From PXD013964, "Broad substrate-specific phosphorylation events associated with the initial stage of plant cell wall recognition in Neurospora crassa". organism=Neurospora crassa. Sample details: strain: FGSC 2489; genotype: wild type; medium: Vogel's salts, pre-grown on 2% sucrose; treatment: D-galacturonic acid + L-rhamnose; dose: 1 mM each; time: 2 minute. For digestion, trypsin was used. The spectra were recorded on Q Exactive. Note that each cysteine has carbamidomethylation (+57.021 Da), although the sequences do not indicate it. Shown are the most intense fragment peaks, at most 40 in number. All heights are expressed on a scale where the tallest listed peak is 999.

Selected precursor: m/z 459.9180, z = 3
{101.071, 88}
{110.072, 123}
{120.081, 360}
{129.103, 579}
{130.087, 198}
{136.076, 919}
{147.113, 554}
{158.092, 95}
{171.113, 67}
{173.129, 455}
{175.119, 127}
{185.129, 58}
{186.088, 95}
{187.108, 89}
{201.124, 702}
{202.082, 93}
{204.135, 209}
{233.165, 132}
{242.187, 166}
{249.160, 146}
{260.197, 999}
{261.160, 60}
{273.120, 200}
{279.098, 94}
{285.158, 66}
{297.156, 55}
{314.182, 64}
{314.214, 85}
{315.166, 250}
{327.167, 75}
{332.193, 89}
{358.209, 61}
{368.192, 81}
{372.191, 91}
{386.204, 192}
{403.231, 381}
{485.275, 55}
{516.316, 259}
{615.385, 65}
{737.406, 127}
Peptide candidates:
#1 ISNAVYDVIAQGK, probability 99%
Chemical formula: C61H100N16O20
Calculated monoisotopic mass: 1376.7300 Da
Share of listed intensity explained: 72%
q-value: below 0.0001
Species: Neurospora crassa
Stretches of unproven order: I1-S2, Y6-D7
What each peak is:
ion	m/z
immonium Q	101.07
y1-H2O+	129.10
y1-NH3+	130.09
immonium Y	136.08
y1+	147.11
NA-CO internal	158.09
AV internal	171.11
a2+	173.13
IA internal	185.13
NA internal	186.09
y2-NH3+	187.11
b2+	201.12
SN internal	202.08
y2+	204.14
SNA internal	273.12
YD internal	279.10
NAV internal	285.16
b3-H2O+	297.16
y3-H2O+	314.18
b3+	315.17
y3+	332.19
a4+	358.21
b4-H2O+	368.19
SNAV internal	372.19
b4+	386.20
y4+	403.23
b5+	485.28
y5+	516.32
y6+	615.39